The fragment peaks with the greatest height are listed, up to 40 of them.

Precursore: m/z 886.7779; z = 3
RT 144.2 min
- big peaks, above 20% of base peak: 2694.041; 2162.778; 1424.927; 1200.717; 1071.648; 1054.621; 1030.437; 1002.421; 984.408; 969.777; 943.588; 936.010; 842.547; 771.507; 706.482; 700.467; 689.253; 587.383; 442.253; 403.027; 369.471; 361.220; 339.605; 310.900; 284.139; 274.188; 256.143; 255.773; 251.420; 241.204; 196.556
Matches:
* EAIDC[+57.0215]GENLPWSSQQTAALLLSVR [90%]
PTMs: carbamidomethylation on C5
Formula: C114H184N32O39S
Calculated monoisotopic mass: 2657.3119 Da
Mass error: -0.0 ppm
Explained intensity: 52%
Bond coverage: 9 of 23
Observed mass: 2657.312 Da
Order not shown by the fragments: E1-L9, P10-Q14, V23-R24
Peaks accounted for: y2 274.188, y3 361.220, y5 587.383, y6 700.467, y7 771.507, y8 842.547, y9 943.588, y10 1071.648, b9 1002.421, y10-NH3 1054.621, b9-H2O 984.408, internal PW-CO 256.143, internal PW 284.139

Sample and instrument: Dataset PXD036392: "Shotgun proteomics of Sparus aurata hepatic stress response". The sample was prepared from Sparus aurata. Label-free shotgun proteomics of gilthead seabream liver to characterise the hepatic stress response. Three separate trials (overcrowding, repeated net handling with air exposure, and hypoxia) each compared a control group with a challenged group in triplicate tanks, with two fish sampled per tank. Sample conditions: material: liver; trial: net handling; time: 45 days. The digestion used trypsin. Data acquired on Q Exactive.